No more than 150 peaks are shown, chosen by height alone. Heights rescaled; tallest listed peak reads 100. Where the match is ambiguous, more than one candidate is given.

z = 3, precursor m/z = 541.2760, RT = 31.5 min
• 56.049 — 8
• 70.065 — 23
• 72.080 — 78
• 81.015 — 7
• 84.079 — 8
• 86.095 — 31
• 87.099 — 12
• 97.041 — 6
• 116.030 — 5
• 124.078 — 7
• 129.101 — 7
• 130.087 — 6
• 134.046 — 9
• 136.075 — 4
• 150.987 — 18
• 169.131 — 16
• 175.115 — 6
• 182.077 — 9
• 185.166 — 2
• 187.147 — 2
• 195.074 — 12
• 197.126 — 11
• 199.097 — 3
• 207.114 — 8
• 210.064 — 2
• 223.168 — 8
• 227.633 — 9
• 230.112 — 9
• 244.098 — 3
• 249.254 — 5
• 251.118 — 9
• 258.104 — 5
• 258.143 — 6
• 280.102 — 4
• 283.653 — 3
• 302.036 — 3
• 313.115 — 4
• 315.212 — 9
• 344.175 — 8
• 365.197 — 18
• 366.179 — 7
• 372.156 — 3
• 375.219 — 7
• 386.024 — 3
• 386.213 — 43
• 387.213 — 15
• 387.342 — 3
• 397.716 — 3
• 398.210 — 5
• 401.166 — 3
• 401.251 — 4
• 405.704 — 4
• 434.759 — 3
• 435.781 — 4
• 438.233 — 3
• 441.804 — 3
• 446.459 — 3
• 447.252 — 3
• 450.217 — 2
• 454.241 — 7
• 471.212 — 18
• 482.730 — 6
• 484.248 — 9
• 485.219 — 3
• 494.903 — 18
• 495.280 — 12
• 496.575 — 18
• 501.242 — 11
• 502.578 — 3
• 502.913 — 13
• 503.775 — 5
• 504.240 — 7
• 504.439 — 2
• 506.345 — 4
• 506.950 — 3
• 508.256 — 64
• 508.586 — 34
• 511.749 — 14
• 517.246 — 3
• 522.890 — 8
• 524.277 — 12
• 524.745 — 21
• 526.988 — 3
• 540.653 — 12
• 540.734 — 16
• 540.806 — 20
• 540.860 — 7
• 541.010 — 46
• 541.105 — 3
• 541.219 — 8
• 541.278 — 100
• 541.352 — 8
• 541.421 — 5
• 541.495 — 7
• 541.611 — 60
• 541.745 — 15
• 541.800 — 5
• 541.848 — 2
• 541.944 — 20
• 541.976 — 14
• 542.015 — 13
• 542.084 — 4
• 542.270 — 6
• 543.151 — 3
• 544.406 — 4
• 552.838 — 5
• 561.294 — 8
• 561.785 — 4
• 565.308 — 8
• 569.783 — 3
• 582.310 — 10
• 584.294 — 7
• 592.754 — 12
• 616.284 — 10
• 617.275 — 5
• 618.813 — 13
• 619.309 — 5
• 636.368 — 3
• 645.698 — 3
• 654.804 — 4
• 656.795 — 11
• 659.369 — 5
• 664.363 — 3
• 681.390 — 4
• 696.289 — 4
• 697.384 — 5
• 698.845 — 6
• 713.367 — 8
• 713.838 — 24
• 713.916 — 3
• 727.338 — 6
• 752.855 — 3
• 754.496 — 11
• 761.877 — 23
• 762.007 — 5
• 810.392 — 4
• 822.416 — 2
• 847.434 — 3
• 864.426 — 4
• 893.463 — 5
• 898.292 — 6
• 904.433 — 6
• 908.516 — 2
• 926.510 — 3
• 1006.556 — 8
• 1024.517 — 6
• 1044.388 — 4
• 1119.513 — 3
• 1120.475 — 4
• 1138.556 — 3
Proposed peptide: VPLKDQPDLDDPNR, 99%
Mods: none | Calculated monoisotopic mass: 1620.8107 Da | Precursor mass error: -2.8 ppm | Intensity explained: 38% | Cleavages seen: 10 of 13 | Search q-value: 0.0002 | Precursor neutral mass: 1620.806 Da | Order not shown by the fragments: D5-Q6, P7-D8, P12-N13
Fragment ions: 175.115: y1; 386.213: y3; 501.242: y4; 251.118: y4++; 471.212: y8++; 592.754: y10++; 656.795: y11++; 761.877: y13++; 508.256: y13+++; 197.126: b2; 681.390: b6; 893.463: b8; 1006.556: b9; 503.775: b9++; 561.294: b10++; 618.813: b11++; 752.855: y13-H2O++; 664.363: b6-NH3; 438.233: b8-H2O++; 169.131: a2; 541.278: precursor+++; 70.065: P immonium; 72.080: V immonium; 86.095: L/I immonium; 387.213: y3 isotope; 508.586: y13+++ isotope; 619.309: b11++ isotope

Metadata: The biological material was derived from Morus alba. The sample: material: suspension culture cells; extract: total protein, phenol extraction, tryptic digest. The digesting enzyme was trypsin. Instrument used: 6550 iFunnel Q-TOF LC/MS. Fragmentation used: CID.